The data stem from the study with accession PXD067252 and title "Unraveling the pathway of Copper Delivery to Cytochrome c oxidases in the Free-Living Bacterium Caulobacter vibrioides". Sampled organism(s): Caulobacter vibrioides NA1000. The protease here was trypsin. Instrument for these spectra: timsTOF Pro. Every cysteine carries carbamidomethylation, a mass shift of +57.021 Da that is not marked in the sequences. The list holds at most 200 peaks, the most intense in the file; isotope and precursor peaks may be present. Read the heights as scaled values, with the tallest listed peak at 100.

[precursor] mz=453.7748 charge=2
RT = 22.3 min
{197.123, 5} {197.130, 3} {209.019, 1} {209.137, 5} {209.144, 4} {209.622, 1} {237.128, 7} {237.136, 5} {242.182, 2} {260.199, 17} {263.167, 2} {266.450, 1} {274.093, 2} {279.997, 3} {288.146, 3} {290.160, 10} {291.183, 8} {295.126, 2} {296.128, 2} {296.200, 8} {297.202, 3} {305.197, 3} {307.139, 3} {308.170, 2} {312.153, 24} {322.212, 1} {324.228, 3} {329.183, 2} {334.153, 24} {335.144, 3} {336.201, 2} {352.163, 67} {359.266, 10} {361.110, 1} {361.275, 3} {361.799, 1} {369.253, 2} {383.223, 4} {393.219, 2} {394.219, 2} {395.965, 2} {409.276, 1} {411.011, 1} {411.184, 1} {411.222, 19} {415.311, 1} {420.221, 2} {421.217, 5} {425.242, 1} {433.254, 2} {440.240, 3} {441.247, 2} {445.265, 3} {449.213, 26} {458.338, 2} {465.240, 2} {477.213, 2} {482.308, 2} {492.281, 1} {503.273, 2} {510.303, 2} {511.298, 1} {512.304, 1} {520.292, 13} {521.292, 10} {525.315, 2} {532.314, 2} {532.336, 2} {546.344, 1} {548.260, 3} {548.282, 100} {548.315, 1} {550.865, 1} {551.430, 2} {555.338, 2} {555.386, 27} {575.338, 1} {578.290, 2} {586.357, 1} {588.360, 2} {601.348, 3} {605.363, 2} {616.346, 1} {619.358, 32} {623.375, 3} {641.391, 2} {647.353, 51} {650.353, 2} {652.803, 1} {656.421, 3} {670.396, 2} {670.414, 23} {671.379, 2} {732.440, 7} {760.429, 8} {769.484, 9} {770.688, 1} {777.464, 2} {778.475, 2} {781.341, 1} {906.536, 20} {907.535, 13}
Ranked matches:
1. HVDPVVLK: 99%
PTMs: none
Elemental formula: C42H71N11O11
Calculated monoisotopic mass: 905.5335 Da
Mass error: +1.8 ppm
Explained intensity: 67%
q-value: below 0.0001
Residues whose order the peaks leave open: none
Peak labels: [(260.20, "y2+"), (359.27, "y3+"), (458.34, "y4+"), (555.39, "y5+"), (670.41, "y6+"), (769.48, "y7+"), (237.14, "b2+"), (352.16, "b3+"), (449.21, "b4+"), (548.28, "b5+"), (647.35, "b6+"), (760.43, "b7+"), (334.15, "b3-H2O+"), (209.14, "a2+"), (421.22, "a4+"), (520.29, "a5+"), (619.36, "a6+"), (732.44, "a7+"), (445.27, "parent-NH3++"), (197.13, "int PV"), (296.20, "int PVV"), (411.22, "int VDPV"), (297.20, "int PVV M+1")]